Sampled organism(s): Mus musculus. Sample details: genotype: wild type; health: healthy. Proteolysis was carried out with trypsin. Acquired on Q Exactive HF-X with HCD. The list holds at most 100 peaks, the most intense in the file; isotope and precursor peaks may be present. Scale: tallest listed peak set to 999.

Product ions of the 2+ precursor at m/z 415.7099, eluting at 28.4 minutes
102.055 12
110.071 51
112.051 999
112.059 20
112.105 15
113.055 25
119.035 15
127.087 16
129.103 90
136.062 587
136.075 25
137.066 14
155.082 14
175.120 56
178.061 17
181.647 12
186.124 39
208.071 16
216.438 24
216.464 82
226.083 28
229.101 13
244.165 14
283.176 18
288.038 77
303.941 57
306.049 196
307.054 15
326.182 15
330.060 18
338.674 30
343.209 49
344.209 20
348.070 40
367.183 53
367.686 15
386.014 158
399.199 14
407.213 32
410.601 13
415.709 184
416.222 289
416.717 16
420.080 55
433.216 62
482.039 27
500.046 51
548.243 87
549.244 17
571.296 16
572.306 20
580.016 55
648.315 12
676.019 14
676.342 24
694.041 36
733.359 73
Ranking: {"PGKDGGSGR": "80%"}
Annotation:
y1 175.120
y5 433.216
y6 548.243
y7 676.342
y7^2+ 338.674
y8 733.359
y8^2+ 367.183
b2 155.082
b3 283.176
a2 127.087
precursor^2+ 415.709
y8^2+ 13C 367.686
y6 13C 549.244